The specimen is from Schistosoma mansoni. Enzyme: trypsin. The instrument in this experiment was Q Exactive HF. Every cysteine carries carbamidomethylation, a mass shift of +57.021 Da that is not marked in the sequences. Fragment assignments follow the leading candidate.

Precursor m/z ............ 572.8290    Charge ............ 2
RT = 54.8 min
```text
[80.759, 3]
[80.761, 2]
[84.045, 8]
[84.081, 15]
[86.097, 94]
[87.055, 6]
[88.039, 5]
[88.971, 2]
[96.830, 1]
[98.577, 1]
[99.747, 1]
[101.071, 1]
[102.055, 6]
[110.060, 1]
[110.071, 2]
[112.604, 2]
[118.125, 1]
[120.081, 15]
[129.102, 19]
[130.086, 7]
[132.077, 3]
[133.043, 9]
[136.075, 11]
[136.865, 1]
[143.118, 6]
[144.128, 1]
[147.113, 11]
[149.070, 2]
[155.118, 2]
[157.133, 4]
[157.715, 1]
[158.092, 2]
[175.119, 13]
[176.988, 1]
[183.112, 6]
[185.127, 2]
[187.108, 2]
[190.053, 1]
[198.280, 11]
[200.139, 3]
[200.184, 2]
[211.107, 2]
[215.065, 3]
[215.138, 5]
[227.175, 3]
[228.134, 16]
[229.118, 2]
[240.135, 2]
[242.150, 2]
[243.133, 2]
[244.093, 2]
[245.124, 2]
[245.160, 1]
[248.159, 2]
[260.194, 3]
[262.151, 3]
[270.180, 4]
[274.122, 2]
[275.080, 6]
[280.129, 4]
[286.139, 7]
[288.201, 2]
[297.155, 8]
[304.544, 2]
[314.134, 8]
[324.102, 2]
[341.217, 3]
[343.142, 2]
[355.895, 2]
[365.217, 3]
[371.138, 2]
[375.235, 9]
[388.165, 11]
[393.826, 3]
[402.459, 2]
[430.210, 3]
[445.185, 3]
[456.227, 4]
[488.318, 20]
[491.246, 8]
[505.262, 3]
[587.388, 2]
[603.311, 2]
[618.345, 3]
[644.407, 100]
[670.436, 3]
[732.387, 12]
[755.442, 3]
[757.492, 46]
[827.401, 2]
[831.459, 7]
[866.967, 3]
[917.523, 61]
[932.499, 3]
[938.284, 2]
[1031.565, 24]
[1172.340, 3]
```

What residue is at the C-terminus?
Arginine, i.e. R.

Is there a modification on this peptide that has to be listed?
No, nothing to report.

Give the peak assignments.
m/z 175.12: y1
m/z 262.15: y2
m/z 375.24: y3
m/z 488.32: y4
m/z 587.39: y5
m/z 644.41: y6
m/z 757.49: y7
m/z 917.52: y8
m/z 1031.57: y9
m/z 228.13: b2
m/z 388.17: b3
m/z 158.09: y1-NH3
m/z 245.12: y2-NH3
m/z 211.11: b2-NH3
m/z 371.14: b3-NH3
m/z 200.14: a2
m/z 227.18: internal-IL
m/z 270.18: internal-LGV
m/z 274.12: internal-CL
m/z 275.08: internal-NC
m/z 430.21: internal-CLGV
m/z 445.19: internal-NCLG
m/z 86.10: imm(L/I)
m/z 87.06: imm(N)
m/z 133.04: imm(C(cam))

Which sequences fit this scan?
INCLGVILSR
Est. probability: 99%

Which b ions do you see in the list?
b2 and b3.

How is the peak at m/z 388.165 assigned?
m/z 388.165: b3, the first 3 residues (INC), charge 1+.